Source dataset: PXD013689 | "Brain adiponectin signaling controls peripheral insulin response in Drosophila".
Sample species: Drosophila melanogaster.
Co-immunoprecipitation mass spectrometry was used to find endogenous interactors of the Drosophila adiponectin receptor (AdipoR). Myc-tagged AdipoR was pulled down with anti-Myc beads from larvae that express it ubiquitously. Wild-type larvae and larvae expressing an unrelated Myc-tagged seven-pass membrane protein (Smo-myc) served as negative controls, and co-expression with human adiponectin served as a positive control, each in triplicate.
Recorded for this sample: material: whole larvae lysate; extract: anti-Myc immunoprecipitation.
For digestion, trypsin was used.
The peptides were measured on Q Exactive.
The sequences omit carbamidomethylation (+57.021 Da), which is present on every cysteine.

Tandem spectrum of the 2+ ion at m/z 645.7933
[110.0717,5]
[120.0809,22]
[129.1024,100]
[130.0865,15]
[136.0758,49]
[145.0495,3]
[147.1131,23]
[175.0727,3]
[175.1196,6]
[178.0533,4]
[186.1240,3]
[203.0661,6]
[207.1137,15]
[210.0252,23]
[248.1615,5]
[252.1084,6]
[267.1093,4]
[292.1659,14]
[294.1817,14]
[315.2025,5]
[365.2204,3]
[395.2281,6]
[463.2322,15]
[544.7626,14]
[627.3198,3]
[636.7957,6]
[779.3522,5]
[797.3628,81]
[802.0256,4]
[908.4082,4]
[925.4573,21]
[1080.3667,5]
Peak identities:
120.0809 → imm. F
129.1024 → y1-H2O
130.0865 → y1-NH3
136.0758 → imm. Y
147.1131 → y1
175.0727 → a2
186.1240 → KG internal
203.0661 → b2
292.1659 → YK internal
294.1817 → y2
365.2204 → y3
463.2322 → y8^2
544.7626 → y9^2
779.3522 → y7-H2O
797.3628 → y7
925.4573 → y8
Best hit: SDYKGTCNAFK
Reliability: 0.99
Runners-up: none
Monoisotopic mass: 1289.5710 Da
Precursor mass error: +0.8 ppm
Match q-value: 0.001
Neutral mass: 1289.572 Da
Order not fixed by the main ion series: S1-D2, G5-N8